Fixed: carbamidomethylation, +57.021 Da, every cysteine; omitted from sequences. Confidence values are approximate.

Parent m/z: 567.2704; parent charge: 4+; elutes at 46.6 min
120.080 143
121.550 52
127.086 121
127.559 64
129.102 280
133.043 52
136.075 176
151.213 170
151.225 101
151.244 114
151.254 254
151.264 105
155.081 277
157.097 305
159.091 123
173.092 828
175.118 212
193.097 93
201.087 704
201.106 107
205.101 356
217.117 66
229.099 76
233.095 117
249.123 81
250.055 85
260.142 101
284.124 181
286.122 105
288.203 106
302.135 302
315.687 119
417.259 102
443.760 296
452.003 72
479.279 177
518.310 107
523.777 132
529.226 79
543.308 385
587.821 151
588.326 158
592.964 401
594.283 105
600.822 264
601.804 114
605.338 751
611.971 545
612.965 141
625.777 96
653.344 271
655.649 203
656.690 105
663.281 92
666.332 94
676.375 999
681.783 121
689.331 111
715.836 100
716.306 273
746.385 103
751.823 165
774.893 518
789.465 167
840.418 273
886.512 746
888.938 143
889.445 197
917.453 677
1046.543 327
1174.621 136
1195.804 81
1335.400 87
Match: AETMGPMGWMKCPLASTNKR (prob. 99%)
Precursor mass error: -0.1 ppm
Intensity explained: 68%
Bond coverage: 17 of 19
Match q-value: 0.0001
Protein match: Protein POLR1D, isoform 2 (POLR1D, P0DPB5)
Position in protein: 26-45
Protein's organism: Homo sapiens
Precursor neutral mass: 2265.052 Da
Order taken from the database: A1-E2, N18-K19
Peak identities: 175.118 = y1 +R, 417.259 = y3 +NK, 518.310 = y4 +T, 605.338 = y5 +S, 676.375 = y6 +A, 789.465 = y7 +L, 886.512 = y8 +P, 443.760 = y8^2, 1046.543 = y9 +C, 523.777 = y9^2, 587.821 = y10^2 +K, 653.344 = y11^2 +M, 746.385 = y12^2 +W, 774.893 = y13^2 +G, 840.418 = y14^2 +M, 888.938 = y15^2 +P, 592.964 = y15^3, 917.453 = y16^2 +G, 611.971 = y16^3, 655.649 = y17^3 +M, 689.331 = y18^3 +T, 201.087 = b2 +AE, 302.135 = b3 +T, 284.124 = b3-18, 681.783 = b12-18^2, 173.092 = a2, 127.086 = GP-28 internal, 155.081 = GP internal, 205.101 = TM-28 internal, 233.095 = TM internal, 260.142 = MK internal, 286.122 = MGP internal, 133.043 = C(cam) immonium, 159.091 = W immonium, 588.326 = y10^2 M+1, 889.445 = y15^2 M+1

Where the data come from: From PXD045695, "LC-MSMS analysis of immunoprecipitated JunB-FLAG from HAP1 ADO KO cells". The sample is from Homo sapiens. The peptides come from proteins digested with trypsin. The peptide ions were fragmented by HCD; the mass spectrometer was Orbitrap Eclipse.